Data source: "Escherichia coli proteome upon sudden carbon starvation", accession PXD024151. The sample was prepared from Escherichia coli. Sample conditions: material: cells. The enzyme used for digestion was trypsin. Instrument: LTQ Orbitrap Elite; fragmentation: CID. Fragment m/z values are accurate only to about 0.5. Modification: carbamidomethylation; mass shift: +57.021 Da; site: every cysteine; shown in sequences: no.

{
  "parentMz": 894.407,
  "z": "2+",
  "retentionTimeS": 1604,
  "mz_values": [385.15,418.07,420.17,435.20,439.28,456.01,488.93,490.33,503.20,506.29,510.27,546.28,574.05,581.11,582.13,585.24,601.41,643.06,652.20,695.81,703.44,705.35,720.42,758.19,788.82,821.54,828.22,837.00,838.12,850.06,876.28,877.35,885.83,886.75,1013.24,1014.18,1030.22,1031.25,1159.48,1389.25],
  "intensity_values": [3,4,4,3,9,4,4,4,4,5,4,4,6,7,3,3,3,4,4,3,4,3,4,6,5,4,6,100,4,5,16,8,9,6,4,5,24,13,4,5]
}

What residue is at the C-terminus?
Lysine (K)

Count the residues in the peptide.
18 amino acid residues.

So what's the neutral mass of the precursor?
Taking the proton mass 1.00728 off the m/z and then multiplying by 2 gives 1786.799 Da.

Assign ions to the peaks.
837.00 is y17^2 or b8-H2O, 1030.22 is y11, 876.28 is y9, 1031.25 is y11 iso1, 877.35 is y9 iso1, 758.19 is b7, 488.93 is y5, 1013.24 is y11-NH3, 456.01 is b4, 705.35 is y7

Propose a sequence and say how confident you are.
DPWGSSKPGGNSEGNGNK
Confidence: 0.99

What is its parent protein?
Protein HflK (hflK, P0ABC8), residues 14 to 31.

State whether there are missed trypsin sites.
None.